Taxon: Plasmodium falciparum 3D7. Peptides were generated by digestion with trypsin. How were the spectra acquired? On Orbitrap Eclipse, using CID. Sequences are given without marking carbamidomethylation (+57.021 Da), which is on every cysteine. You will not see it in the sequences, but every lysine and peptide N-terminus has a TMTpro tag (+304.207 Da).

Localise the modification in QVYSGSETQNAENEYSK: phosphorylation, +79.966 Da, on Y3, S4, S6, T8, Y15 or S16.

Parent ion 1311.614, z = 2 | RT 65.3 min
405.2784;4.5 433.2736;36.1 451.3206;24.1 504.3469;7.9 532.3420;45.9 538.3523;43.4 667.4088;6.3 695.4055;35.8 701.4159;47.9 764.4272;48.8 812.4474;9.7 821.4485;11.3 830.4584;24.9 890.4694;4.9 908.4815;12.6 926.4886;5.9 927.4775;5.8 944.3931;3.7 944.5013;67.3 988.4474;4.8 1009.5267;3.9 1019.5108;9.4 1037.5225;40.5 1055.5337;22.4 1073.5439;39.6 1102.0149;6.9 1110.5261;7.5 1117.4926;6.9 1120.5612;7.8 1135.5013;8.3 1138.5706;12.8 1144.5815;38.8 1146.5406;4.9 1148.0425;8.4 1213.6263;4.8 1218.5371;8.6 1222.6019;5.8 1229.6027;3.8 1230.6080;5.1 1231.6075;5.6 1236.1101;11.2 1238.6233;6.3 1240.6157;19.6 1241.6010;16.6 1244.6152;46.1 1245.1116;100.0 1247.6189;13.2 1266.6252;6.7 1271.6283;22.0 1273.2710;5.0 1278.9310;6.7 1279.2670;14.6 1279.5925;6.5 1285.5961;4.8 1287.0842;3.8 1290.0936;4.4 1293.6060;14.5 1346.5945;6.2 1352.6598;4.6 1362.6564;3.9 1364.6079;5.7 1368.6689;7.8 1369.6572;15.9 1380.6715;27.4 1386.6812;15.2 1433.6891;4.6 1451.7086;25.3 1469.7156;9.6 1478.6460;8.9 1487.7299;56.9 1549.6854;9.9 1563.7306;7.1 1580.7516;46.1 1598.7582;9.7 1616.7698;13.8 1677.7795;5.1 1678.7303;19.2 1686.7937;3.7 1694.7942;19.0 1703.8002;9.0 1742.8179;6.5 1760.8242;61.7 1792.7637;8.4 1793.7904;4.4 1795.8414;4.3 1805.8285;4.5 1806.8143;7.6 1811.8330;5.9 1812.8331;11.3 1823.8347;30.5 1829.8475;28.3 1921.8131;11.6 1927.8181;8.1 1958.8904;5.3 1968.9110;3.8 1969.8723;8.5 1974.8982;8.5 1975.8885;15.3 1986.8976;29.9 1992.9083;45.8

The site turns out to be S4: QVYS(+79.97)GSETQNAENEYSK. A fit to b(3) at 695.4055 and y(14) at 1927.8181 is obtained with S4 and not with Y3. It is S4, and not S6, that fits y(12) at 1703.8002 and y(13) at 1760.8242. With the modification on S4 there is a fit to y(10) at 1487.7299, y(11) at 1616.7698 and y(13) at 1760.8242; with it on T8 there is not.

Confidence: 0.98
Assigned peaks: 451.3206 y(1) +K; 538.3523 y(2) +S; 701.4159 y(3) +Y; 830.4584 y(4) +E; 944.5013 y(5) +N; 1073.5439 y(6) +E; 1144.5815 y(7) +A; 1386.6812 y(9) +QN; 1487.7299 y(10) +T; 1616.7698 y(11) +E; 1703.8002 y(12) +S; 1760.8242 y(13) +G; 1927.8181 y(14) +S(+79.97); 433.2736 b(1) +Q; 532.3420 b(2) +V; 695.4055 b(3) +Y; 1135.5013 b(7); 1364.6079 b(9) +TQ; 1478.6460 b(10) +N; 1549.6854 b(11) +A; 1678.7303 b(12) +E; 1792.7637 b(13) +N; 1921.8131 b(14) +E; 812.4474 y(4)-18; 926.4886 y(5)-18; 927.4775 y(5)-17; 1055.5337 y(6)-18; 1240.6157 y(8)-18; 1241.6010 y(8)-17; 1368.6689 y(9)-18; 1369.6572 y(9)-17; 1469.7156 y(10)-18; 1598.7582 y(11)-18; 1742.8179 y(13)-18; 1829.8475 y(14)-98; 1992.9083 y(15)-98; 764.4272 b(4)-98; 821.4485 b(5)-98; 908.4815 b(6)-98; 988.4474 b(6)-18; 1037.5225 b(7)-98; 1117.4926 b(7)-18; 1138.5706 b(8)-98; 1218.5371 b(8)-18; 1266.6252 b(9)-98; 1346.5945 b(9)-18; 1380.6715 b(10)-98; 1451.7086 b(11)-98; 1580.7516 b(12)-98; 1694.7942 b(13)-98; 1823.8347 b(14)-98; 1986.8976 b(15)-98; 405.2784 a(1); 504.3469 a(2); 667.4088 a(3)